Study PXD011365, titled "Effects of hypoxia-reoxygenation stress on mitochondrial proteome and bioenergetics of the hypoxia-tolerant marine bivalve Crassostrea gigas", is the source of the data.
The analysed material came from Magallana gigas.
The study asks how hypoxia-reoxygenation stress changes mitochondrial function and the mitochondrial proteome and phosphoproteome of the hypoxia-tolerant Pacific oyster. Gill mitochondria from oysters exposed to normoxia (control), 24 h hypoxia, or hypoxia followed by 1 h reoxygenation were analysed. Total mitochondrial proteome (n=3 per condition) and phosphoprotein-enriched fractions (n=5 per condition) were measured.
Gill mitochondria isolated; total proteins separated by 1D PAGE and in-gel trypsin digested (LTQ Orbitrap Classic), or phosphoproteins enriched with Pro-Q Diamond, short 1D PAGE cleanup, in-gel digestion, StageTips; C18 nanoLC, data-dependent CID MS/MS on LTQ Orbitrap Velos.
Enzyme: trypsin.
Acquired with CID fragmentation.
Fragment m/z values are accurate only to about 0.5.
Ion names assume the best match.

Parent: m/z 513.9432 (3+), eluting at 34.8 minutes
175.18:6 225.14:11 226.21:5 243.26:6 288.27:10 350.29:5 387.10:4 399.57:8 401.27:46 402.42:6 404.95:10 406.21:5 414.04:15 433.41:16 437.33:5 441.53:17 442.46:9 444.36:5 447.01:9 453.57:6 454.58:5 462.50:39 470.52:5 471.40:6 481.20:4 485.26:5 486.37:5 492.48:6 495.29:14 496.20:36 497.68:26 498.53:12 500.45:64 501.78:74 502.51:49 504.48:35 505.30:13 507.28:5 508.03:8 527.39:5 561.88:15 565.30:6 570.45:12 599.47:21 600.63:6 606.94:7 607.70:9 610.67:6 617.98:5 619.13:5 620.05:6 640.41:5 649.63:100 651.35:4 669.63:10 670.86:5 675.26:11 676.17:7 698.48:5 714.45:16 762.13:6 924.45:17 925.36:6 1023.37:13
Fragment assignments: y1 +R at 175.18 | y2 +I at 288.27 | y3 +L at 401.27 | y4 +V at 500.45 | y5 +V at 599.47 | y6 +D at 714.45 | y11++ at 649.63 | y11+++ at 433.41 | b2 +QN at 243.26 | b10++ at 570.45 | y11-H2O++ at 640.41 | b2-H2O at 225.14 | b5-H2O at 565.30 | b7-H2O++ at 404.95 | b8-NH3 at 924.45 | b8-H2O++ at 462.50 | b7++ or y7-NH3++ at 414.04 | precursor-H2O+++ at 508.03 | y3 iso1 at 402.42 | y5 iso1 at 600.63 | b8-NH3 iso1 at 925.36
Call: QNPDKNEDVVLIR
Conf.: firm, 99%
Modifications: none
Theoretical neutral mass: 1538.8053 Da
Bonds covered: 7 of 12
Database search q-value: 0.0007
Order not fixed by the main ion series: Q1-N2, P3-E7